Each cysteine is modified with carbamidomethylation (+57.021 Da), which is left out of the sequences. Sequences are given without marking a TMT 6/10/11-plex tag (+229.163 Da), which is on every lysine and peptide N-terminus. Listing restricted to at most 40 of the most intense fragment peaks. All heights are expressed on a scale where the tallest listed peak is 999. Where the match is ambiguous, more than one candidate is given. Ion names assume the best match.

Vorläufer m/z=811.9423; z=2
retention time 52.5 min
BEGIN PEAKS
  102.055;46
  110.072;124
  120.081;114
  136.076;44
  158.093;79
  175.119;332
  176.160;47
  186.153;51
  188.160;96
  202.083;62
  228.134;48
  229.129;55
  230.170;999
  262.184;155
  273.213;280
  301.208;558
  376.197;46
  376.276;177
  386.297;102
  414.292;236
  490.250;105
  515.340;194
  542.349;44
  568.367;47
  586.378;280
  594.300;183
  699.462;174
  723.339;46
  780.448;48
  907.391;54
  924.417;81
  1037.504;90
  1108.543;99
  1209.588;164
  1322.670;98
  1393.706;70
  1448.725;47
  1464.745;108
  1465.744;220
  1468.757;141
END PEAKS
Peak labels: 230.17 (intact tag), 301.21 (b1+), 175.12 (y1+), 586.38 (b4+), 273.21 (a1+), 414.29 (b2+), 515.34 (b3+), 594.30 (y5+), 699.46 (b5+), 1209.59 (y11+), 120.08 (F immonium), 386.30 (a2+), 1108.54 (y10+), 1322.67 (y12+), 1037.50 (y9+), 924.42 (y8+), 158.09 (y1-NH3+), 202.08 (internal NS), 229.13 (y2-NH3+), 907.39 (y8-NH3+), 228.13 (internal LN), 568.37 (b4-H2O+), 102.06 (E immonium), 723.34 (y6+), 376.20 (y3-NH3+)
Possible identities:
1. AITALNSESNFAR - 99%
Mods: only the fixed ones
Formula: C67[13C]4H116N19[15N]O23
Calculated mass: 1621.8627 Da
Mass error: +4.5 ppm
Intensity explained: 75%
Cleavages seen: 8 of 12
Source protein: Citrate synthase, mitochondrial (Cs, Q9CZU6)
Location: 171-183
Taxon: Mus musculus
Observed mass: 1621.870 Da
Residues whose order the peaks leave open: N6-S7, S9-A12

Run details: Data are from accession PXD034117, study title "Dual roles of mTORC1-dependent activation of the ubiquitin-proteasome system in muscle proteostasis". Species: Mus musculus. Gastrocnemius or tibialis anterior lysed in SDC, trypsin digested, TMT 10-plex labeled, high-pH fractionated into 12 fractions; nanoLC (EASY-nLC 1000, C18, 90 min gradient) on Q Exactive HF, HCD. Experimental condition: material: skeletal muscle. Enzyme used for proteolysis: trypsin. What were the spectra measured on? Q Exactive HF.